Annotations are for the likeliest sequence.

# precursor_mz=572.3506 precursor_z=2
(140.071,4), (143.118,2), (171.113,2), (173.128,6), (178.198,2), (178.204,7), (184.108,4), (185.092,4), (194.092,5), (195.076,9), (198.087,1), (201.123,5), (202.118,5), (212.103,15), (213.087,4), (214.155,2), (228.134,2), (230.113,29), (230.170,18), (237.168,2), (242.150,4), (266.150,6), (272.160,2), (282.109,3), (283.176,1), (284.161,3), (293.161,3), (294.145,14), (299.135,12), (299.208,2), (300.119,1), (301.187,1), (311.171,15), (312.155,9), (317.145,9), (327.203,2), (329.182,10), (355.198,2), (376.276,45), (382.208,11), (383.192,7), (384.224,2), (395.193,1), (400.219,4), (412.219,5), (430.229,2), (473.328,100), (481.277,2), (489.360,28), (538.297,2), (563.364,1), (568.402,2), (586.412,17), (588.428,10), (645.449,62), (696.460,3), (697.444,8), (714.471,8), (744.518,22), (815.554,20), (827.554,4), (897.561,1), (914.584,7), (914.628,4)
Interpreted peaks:
173.13 internal SL-CO
201.12 internal SL
202.12 a(2)+
212.10 b(2)-H2O+
213.09 b(2)-NH3+
214.16 internal LQ-CO
230.11 b(2)+
230.17 tag ion
242.15 internal LQ
299.14 b(3)-H2O+
300.12 b(3)-NH3+
311.17 internal QSL-H2O
317.15 b(3)+
329.18 internal QSL
376.28 y(1)+
412.22 b(4)-H2O+
430.23 b(4)+
473.33 y(2)+
568.40 y(3)-H2O+
586.41 y(3)+
696.46 y(4)-H2O+
697.44 y(4)-NH3+
714.47 y(4)+
827.55 y(5)+
897.56 y(6)-NH3+
914.58 y(6)+
Top candidate: TQSLQLPK[+229.1629]
Confidence in the match: almost certain
Runners-up: -
Molecular formula: C48[13C]4H91N12[15N]O15
Monoisotopic mass: 1142.6862 Da
Precursor mass error: +0.4 ppm
Explained intensity: 56%
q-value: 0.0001
Protein's organism: Mus musculus

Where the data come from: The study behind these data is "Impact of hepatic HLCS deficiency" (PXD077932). The sample was sourced from Mus musculus. Recorded for this sample: run type: fraction series; material: liver; genotype: Hlcs floxed; time: 24 h fasted; tmt mix: eGFP-injected control and iCre-injected Hlcs liver knockout; fraction: 15. Proteins were cut into peptides with trypsin. Acquired on Orbitrap Fusion Lumos with HCD.